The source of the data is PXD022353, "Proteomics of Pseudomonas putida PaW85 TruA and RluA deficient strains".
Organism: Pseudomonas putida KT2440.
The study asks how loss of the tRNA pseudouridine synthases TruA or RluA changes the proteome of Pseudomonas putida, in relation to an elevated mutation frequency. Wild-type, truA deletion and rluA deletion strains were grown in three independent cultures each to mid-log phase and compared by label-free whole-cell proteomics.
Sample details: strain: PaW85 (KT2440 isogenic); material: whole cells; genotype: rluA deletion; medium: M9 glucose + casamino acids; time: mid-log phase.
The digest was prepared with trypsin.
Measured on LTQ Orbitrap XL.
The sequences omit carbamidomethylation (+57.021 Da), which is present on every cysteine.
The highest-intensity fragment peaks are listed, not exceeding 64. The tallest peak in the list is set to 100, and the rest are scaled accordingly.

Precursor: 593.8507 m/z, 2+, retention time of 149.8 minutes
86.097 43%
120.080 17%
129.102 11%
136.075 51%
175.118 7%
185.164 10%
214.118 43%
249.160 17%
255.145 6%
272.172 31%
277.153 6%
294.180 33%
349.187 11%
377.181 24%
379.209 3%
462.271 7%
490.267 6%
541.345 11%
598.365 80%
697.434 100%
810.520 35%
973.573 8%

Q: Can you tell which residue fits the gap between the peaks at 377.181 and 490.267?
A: The two peaks differ by 113.086; this matches leucine or isoleucine (L/I), residue mass 113.084.

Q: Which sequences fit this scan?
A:
#1 GGVYIVGGVIPR (near certain)

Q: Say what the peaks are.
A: 697.43 (y7); 598.37 (y6); 136.08 (Y immonium); 86.10 (L/I immonium); 214.12 (b3); 810.52 (y8); 272.17 (y2); 377.18 (b4); 249.16 (internal-YI-CO); 349.19 (a4); 541.35 (y5); 973.57 (y9); 175.12 (y1); 462.27 (a5); 255.15 (y2-NH3); 277.15 (internal-YI); 490.27 (b5)

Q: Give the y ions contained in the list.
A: y1, y2, y5, y6, y7, y8 and y9.